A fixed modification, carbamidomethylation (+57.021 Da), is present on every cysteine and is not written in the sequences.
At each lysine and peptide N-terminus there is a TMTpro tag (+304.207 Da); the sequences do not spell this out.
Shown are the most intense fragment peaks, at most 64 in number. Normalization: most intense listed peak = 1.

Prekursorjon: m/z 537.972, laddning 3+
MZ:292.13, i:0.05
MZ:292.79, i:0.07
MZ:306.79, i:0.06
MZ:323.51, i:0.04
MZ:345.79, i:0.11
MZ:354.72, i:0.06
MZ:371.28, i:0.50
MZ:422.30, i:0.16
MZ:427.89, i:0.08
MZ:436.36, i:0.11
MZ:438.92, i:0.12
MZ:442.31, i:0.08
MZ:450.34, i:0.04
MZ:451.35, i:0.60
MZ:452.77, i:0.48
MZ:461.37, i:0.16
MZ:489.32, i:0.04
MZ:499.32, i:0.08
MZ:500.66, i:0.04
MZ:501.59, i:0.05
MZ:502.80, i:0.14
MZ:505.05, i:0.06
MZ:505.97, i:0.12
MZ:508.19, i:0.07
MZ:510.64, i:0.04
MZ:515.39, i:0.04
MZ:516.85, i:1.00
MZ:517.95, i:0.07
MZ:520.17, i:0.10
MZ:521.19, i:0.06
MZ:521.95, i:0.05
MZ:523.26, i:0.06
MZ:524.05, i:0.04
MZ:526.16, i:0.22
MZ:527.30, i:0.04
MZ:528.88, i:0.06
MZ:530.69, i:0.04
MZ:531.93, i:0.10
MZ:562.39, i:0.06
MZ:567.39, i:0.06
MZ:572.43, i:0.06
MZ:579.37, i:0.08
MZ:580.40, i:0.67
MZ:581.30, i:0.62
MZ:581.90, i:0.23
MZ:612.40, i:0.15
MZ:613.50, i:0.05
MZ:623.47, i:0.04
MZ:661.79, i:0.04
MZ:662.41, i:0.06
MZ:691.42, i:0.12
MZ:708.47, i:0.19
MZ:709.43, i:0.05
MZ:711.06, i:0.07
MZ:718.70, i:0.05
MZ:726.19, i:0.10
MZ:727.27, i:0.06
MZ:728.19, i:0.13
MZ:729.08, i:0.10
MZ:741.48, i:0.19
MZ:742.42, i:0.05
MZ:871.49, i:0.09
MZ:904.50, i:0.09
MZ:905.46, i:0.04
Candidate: HGIEYQEK
Assignment confidence: 0.99
Modifications: only the fixed ones | Intensity explained: 53% | Backbone bonds with an ion: 7 of 7 | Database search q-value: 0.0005 | Organism: Homo sapiens | Precursor neutral mass: 1610.894 Da
Labelled peaks: 451.35 (y1); 580.40 (y2); 708.47 (y3); 871.49 (y4); 436.36 (y4²⁺); 442.31 (b1); 499.32 (b2); 612.40 (b3); 741.48 (b4); 371.28 (b4²⁺); 904.50 (b5); 452.77 (b5²⁺); 516.85 (b6²⁺); 562.39 (y2-H2O); 691.42 (y3-NH3); 613.50 (b3 13C); 709.43 (y3 13C); 742.42 (b4 13C); 905.46 (b5 13C)

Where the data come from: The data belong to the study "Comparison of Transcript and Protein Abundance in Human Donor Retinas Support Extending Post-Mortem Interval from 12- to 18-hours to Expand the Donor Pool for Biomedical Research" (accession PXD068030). Organism(s): Homo sapiens. Sample conditions: material: retina (macular punch inferior to fovea); mixed in multiplex: post-mortem interval 12 h and 18 h, 7 donors; fraction: high pH fraction 22% acetonitrile. Digestion enzyme: trypsin. Precursors were fragmented using CID; instrument: Orbitrap Eclipse. Expect fragment mass errors of up to 0.5 m/z.